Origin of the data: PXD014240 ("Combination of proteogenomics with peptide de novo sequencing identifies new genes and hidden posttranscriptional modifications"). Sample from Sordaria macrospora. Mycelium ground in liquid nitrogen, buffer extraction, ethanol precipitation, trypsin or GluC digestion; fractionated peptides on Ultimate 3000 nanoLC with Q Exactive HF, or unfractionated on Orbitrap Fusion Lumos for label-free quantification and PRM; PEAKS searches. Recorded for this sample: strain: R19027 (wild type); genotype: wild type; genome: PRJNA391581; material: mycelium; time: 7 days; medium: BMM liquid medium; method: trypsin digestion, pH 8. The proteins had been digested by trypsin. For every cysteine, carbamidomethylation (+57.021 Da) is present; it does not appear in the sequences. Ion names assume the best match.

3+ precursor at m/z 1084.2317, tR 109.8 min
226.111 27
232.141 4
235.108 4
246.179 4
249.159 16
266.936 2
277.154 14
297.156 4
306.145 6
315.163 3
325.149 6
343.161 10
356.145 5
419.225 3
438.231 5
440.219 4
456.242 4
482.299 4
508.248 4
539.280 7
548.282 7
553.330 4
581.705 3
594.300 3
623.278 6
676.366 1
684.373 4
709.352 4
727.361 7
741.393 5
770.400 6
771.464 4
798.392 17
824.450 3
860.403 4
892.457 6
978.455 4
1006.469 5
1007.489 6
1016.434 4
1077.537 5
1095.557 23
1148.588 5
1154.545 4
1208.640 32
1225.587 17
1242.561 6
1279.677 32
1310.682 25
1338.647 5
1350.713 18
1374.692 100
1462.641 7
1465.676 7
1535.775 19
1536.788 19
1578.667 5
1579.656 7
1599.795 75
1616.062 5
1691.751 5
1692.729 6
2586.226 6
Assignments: 246.179 is y2, 315.163 is a4, 325.149 is b4-H2O, 343.161 is b4, 356.145 is internal-PEE, 438.231 is b5-H2O, 456.242 is b5, 553.330 is internal-PTVLAA, 709.352 is b8-H2O, 727.361 is b8, 770.400 is a9, 771.464 is y7, 798.392 is b9, 1077.537 is b12-H2O, 1095.557 is b12, 1148.588 is y10, 1208.640 is b13, 1279.677 is b14, 1310.682 is y12-CH4SO, 1350.713 is b15, 1374.692 is y12, 1599.795 is y14
Best hit: EGGVLGDVAPTVLAAMGLPQPEEM(+15.99)TGQNLLVK [90%]
Chemical formula: C141H236N36O47S2
Monoisotopic mass: 3249.6625 Da
Backbone bonds with an ion: 13 of 31
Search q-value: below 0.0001
Precursor neutral mass: 3249.673 Da
Order taken from the database: E1-V4, G6-V8, P10-V12, M16-L18, P19-Q20, P21-E22, E23-T25, G26-L30, V31-K32